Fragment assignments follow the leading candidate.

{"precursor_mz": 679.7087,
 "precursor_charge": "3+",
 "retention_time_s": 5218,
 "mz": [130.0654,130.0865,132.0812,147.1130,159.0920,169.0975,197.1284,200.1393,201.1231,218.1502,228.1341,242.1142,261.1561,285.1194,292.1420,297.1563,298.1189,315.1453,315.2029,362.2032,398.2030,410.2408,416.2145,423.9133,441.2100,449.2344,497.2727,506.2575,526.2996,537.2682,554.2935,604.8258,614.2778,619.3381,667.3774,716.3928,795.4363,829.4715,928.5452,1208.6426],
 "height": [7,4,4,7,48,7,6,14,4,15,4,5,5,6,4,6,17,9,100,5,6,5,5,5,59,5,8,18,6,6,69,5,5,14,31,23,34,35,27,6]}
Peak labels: y3 at 315.2029, b5 at 554.2935, b4 at 441.2100, imm W at 159.0920, y8 at 829.4715, b7 at 795.4363, b6 at 667.3774, y9 at 928.5452, y7 at 716.3928, y2 at 218.1502, y2-H2O at 200.1393, QW internal at 315.1453, PA internal at 169.0975, y1 at 147.1130, b5-NH3 at 537.2682, VP internal at 197.1284, b10 at 1208.6426, a5 at 526.2996, PAQ internal at 297.1563, LSNT internal at 416.2145, PAQI internal at 410.2408, b2 at 242.1142, y1-NH3 at 130.0865, QV internal at 228.1341, y2-NH3 at 201.1231
Suggested sequence: [Carbamidomethyl]-SPAQILQWQVLSNTVPAK
Estimated probability: 0.75
Alternatives: other - 0.25
Measured neutral mass: 2036.104 Da

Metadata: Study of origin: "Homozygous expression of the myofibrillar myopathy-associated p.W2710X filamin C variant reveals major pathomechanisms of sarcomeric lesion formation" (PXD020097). Derived from Mus musculus. The sample: material: soleus muscle fiber sarcoplasm, laser-microdissected; extract: tryptic digest. The peptides result from digestion with trypsin. The instrument in this experiment was Q Exactive.